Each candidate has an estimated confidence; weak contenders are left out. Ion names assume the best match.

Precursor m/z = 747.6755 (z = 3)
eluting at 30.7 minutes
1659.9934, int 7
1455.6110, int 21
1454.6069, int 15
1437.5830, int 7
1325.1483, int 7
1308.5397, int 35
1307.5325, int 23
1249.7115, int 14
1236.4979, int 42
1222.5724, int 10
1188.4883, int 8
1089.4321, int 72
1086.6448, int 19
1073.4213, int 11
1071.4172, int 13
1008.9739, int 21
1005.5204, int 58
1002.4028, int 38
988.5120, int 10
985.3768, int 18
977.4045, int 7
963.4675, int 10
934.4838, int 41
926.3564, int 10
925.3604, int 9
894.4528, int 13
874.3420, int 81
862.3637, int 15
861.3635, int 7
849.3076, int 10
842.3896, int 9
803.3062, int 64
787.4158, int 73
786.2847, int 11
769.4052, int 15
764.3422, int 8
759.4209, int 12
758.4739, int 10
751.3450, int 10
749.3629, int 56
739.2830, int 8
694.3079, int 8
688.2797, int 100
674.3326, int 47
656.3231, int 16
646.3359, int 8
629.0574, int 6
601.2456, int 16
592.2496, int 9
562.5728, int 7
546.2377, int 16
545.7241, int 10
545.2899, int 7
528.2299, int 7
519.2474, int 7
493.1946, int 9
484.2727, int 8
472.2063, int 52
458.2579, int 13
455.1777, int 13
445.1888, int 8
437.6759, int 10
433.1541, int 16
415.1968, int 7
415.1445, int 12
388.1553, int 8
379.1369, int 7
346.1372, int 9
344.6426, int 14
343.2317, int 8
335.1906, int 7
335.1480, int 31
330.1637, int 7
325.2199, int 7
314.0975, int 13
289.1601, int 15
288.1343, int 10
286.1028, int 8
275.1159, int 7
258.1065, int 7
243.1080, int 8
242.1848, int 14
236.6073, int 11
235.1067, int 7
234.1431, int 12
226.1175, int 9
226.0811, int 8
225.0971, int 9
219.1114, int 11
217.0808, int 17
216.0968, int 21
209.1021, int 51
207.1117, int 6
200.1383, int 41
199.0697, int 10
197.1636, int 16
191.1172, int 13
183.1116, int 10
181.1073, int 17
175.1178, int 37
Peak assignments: 175.12 = y1 +R, 335.15 = y2 +C(cam), 472.21 = y3 +H, 236.61 = y3++, 601.25 = y4 +E, 688.28 = y5 +S, 344.64 = y5++, 803.31 = y6 +N(deam), 874.34 = y7 +A, 437.68 = y7++, 1002.40 = y8 +Q, 1089.43 = y9 +S, 1236.50 = y10 +F, 1307.53 = y11 +A, 1454.61 = y12 +F, 242.18 = b2 +KL, 343.23 = b3 +T, 458.26 = b4 +D, 545.29 = b5 +S, 674.33 = b6 +E, 787.42 = b7 +I, 934.48 = b8 +F, 1005.52 = b9 +A, 455.18 = y3-NH3, 786.28 = y6-NH3, 985.38 = y8-NH3, 493.19 = y8-NH3++, 1071.42 = y9-H2O, 1437.58 = y12-NH3, 325.22 = b3-H2O, 656.32 = b6-H2O, 769.41 = b7-H2O, 646.34 = a6, 759.42 = a7, 191.12 = internal-FA-CO, 199.07 = internal-TD-H2O, 207.11 = internal-FS-CO, 216.10 = internal-SQ, 217.08 = internal-TD, 219.11 = internal-FA, 235.11 = internal-FS, 330.16 = internal-LTD, 433.15 = internal-TDSE, 445.19 = internal-DSEI, 1308.54 = y11 isotope, 1455.61 = y12 isotope
Sequences that fit:
* KLTDSEIFAFSQAN(deam)SEHC(cam)R [high, 99%]
Modifications: deamidation on N14 and carbamidomethylation on C18 | Calculated mass: 2240.0168 Da | Intensity explained: 64% | Bond coverage: 17 of 18 | From protein: Phosphoribosylformylglycinamidine synthase (purL, A5FAQ1) | Protein positions: 151-169 | Species: Flavobacterium johnsoniae | Order not shown by the fragments: K1-L2

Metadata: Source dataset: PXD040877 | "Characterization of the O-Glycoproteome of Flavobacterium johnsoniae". The sample under study is from Flavobacterium johnsoniae UW101. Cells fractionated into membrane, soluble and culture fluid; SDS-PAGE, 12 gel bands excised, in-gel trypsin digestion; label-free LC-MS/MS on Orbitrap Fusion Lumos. Experimental condition: strain: UW101; material: soluble fraction; extract: SDS-PAGE gel bands, trypsin digest. Digestion protease: trypsin. Source instrument: Orbitrap Fusion Lumos.